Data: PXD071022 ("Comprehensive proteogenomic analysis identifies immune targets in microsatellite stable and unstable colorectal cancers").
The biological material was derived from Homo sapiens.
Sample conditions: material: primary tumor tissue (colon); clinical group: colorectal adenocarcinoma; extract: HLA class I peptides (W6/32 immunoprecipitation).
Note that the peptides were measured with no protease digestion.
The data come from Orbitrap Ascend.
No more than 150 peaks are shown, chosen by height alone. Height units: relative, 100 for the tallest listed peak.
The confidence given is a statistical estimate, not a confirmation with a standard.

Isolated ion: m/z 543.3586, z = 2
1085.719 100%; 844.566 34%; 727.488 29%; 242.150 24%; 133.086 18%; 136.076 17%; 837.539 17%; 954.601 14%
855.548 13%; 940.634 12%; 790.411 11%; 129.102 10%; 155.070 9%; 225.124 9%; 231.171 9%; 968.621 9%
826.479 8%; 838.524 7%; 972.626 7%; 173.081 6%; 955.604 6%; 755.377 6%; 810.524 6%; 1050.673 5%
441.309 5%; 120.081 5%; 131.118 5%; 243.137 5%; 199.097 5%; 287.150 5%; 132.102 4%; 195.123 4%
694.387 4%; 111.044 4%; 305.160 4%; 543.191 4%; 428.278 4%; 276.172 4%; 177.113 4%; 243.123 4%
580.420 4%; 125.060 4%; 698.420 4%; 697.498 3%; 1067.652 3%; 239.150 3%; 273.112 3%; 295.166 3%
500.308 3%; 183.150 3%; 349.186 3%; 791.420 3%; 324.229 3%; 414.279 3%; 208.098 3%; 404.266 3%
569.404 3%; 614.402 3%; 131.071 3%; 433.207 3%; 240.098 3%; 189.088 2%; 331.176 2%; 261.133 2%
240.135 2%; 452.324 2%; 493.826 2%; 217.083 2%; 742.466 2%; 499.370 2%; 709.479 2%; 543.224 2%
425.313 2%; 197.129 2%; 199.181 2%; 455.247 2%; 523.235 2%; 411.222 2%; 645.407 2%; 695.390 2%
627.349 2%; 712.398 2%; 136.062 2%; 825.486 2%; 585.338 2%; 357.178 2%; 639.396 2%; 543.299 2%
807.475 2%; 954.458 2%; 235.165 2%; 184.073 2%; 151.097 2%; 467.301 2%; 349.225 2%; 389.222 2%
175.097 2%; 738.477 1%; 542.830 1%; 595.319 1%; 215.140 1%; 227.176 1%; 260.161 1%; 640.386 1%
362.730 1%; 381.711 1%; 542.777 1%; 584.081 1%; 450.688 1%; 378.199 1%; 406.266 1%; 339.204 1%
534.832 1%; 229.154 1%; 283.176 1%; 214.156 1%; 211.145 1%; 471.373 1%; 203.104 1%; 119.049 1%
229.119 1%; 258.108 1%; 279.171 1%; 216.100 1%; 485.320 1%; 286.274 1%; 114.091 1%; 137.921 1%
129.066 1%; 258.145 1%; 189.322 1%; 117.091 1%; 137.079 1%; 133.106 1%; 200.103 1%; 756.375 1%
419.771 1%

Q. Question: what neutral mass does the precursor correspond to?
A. Evaluating 2 × (m/z − 1.00728) gives 1084.703 Da.

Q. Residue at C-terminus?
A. Valine, i.e. V.

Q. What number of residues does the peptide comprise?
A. The peptide has 9 residues.

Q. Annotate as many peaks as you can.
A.
844.566	y7
242.150	b2
837.539	b7-H2O
855.548	b7
225.124	b2-NH3
231.171	y2
838.524	b7-NH3
972.626	y8
441.309	y4
120.081	Imm-F
428.278	b7 2+
697.498	y6
324.229	int PII
404.266	int FKK
569.404	y5
452.324	int KPII
742.466	b6
645.407	b5
389.222	b3
362.730	b6-H2O 2+
214.156	a2

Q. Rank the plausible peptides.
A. IQFKKPIIV 99%

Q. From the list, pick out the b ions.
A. b2, b3, b5, b6 and b7.

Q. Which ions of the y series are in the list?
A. y2, y4, y5, y6, y7 and y8.